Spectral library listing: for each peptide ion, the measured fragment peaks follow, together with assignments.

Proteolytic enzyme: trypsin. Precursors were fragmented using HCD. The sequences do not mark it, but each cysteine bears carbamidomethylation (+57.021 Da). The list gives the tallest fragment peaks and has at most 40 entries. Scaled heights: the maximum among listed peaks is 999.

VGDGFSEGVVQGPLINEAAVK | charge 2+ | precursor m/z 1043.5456
147.113	872	y1
155.081	330	?
175.119	495	?
177.102	434	?
183.148	479	?
205.096	387	?
211.144	539	?
217.080	496	?
228.134	603	?
230.076	460	internal-GDG
244.092	555	?
246.180	477	y2
268.165	443	internal-GPL
272.123	513	b3
274.103	431	internal-SEG
284.123	446	?
292.129	322	internal-GFS
315.129	583	internal-NEA
317.218	426	y3
329.145	360	b4
331.139	871	?
349.150	635	?
351.203	525	?
373.173	323	internal-SEGV
374.171	355	?
377.145	387	internal-GDGF
379.197	611	?
383.193	483	?
386.166	597	internal-NEAA
388.255	555	y4
431.194	368	?
448.218	431	a5
476.216	327	b5
492.283	629	?
631.341	999	y6
954.563	386	y9
1011.583	962	y10
1122.623	552	y11-NH3
1238.713	327	y12
1239.712	420	y12+i
Estimated confidence: 0.99

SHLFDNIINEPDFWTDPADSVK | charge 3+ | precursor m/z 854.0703
185.092	176	internal-PD-CO
197.129	93	?
199.180	105	?
201.124	96	?
209.091	98	?
212.103	129	?
213.087	557	internal-PD
215.139	107	?
216.097	126	internal-NE-CO
225.098	639	b2
226.082	171	internal-NE-H2O
228.134	179	internal-NI
235.104	114	?
244.093	216	internal-NE
251.150	94	internal-HL
263.103	129	internal-FD
284.124	406	internal-DPA
333.213	163	y3
338.182	532	b3
353.146	143	?
360.155	270	internal-PDF
371.156	215	internal-PADS
448.238	107	y4
452.214	125	?
470.225	93	internal-PADSV
485.249	101	b4
526.336	109	?
600.277	150	b5
616.330	999	y6
686.317	95	?
714.320	476	b6
731.356	127	y7
799.407	141	a7
827.403	451	b7
832.405	254	y8
878.437	104	?
940.487	96	b8
1018.483	149	y9
1201.701	138	?
1377.633	96	y12
Estimated confidence: 0.99

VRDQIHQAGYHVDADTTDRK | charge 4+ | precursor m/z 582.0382
167.081	166	?
171.076	246	?
173.091	275	?
175.119	999	?
185.091	153	?
186.124	160	?
195.076	258	?
199.107	164	?
207.113	141	?
212.103	199	?
213.087	228	?
226.118	171	?
230.114	239	?
235.106	194	?
240.097	149	?
240.135	261	?
241.082	205	?
258.143	212	?
259.140	270	?
303.214	224	y2
330.178	282	?
361.209	156	?
375.207	157	b6²⁺
439.236	381	b7²⁺
474.752	166	b8²⁺
492.242	210	?
499.262	221	b4
503.266	630	b9²⁺
570.800	371	?
584.353	297	a5
612.353	397	b5
620.336	284	y5
678.307	203	?
735.363	203	y6
749.400	173	b6
793.334	244	?
806.391	211	y7
921.426	296	y8
1020.495	142	y9
1168.588	168	b10
Estimated confidence: 0.99

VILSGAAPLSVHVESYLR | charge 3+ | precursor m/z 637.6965
136.075	383	imm. Y
145.060	121	internal-SG
147.047	101	?
147.112	121	?
155.081	193	?
169.096	97	internal-AP
171.076	119	?
173.128	163	internal-LS-CO
175.118	401	y1
183.113	84	internal-LS-H2O
183.149	262	internal-PL-CO
185.164	999	a2
199.180	291	internal-IL-CO
201.123	189	internal-LS
203.118	95	?
211.143	159	internal-PL
213.159	454	b2
216.097	398	internal-SGA
227.175	274	internal-IL
233.164	130	?
240.134	126	internal-AAP
258.143	92	internal-LSG
261.157	83	?
280.165	128	internal-PLS-H2O
287.134	114	internal-SGAA
298.175	128	internal-PLS
326.242	91	b3
452.234	93	y7²⁺
538.297	120	y4
650.355	131	y11²⁺
667.339	160	y5
687.355	172	?
766.407	198	y6
850.412	113	?
903.465	339	y7
949.488	107	?
1002.527	88	y8
1048.555	88	?
1089.565	221	y9
1299.701	403	y11
Estimated confidence: 0.99